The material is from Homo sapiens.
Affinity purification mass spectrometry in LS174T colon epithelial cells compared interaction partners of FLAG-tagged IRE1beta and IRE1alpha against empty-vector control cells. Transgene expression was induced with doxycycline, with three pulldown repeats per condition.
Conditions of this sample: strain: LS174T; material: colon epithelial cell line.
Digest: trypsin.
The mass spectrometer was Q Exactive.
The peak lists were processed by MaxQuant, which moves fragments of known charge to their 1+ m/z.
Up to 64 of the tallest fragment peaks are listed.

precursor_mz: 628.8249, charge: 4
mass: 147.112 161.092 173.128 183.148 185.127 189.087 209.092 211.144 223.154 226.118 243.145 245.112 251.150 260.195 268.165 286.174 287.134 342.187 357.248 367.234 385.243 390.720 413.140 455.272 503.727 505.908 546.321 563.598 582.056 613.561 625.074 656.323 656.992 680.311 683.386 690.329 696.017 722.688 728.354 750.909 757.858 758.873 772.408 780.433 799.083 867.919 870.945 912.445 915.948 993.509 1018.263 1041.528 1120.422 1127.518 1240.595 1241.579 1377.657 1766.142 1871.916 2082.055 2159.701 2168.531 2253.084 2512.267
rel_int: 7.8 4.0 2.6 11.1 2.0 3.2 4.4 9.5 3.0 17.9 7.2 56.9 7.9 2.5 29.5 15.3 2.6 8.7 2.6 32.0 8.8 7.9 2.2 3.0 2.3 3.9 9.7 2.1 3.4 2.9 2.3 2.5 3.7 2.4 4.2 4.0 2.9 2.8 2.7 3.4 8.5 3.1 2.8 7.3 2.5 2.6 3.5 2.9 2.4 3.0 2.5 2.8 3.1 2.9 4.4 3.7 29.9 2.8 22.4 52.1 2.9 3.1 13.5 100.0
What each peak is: 147.112 [y1], 260.195 [y2], 546.321 [y5], 683.386 [y6], 780.433 [y7], 390.720 [y7++], 1127.518 [y10], 1240.595 [y11], 1377.657 [y12], 757.858 [y13++], 870.945 [y15++], 1871.916 [y16], 2082.055 [y18], 1041.528 [y18++], 189.087 [b2], 772.408 [b7], 750.909 [b13++], 656.323 [b17+++], 2253.084 [b20], 161.092 [a2], 2512.267 [parent], 287.134 [internal-SQA]
Top hit: TSNKPLMIIHHLDECPHSQALK (99%)
Modifications: none; Formula: C109H178N32O32S2; Monoisotopic mass: 2511.2726 Da; Precursor mass error: -0.9 ppm; Share of listed intensity explained: 50%; Bond coverage: 14 of 21; Protein: Anterior gradient protein 2 homolog (AGR2, O95994); Location: 67-88; Organism: Homo sapiens; Precursor neutral mass: 2511.270 Da; Residues the ladder does not order: T1-S2, N3-K4, P5-L6, E14-C15, S18-A20